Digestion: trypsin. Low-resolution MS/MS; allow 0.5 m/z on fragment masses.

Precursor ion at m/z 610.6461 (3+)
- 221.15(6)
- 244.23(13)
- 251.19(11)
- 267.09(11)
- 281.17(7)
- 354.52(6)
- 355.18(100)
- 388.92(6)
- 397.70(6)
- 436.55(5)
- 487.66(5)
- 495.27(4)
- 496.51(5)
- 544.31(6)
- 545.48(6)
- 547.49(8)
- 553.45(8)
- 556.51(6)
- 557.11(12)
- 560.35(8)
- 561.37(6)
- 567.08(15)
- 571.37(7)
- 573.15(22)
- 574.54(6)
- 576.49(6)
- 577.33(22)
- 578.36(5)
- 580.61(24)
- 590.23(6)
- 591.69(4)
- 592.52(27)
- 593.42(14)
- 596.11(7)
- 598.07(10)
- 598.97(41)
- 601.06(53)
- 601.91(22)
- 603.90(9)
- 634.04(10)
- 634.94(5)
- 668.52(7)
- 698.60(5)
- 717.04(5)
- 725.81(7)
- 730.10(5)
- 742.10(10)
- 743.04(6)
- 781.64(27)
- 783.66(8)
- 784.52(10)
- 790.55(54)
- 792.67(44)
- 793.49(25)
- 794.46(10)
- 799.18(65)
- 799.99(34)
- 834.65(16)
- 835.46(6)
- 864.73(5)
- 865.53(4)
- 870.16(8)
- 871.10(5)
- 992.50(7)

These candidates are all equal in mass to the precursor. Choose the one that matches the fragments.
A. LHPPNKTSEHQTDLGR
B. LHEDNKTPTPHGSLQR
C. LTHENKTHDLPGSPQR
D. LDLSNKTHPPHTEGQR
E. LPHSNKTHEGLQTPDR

It is B, LHEDNKTPTPHGSLQR. Match counts for b and y ions: 9 for A, 12 for B, 3 for C, 2 for D and 4 for E.

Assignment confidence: 0.99
Fragment ions: 790.55 (y14(2+)), 573.15 (y15(3+)), 251.19 (b2), 547.49 (y10(2+)), 560.35 (y5), 725.81 (y13(2+)), 668.52 (y12(2+)), 992.50 (y9), 495.27 (b4)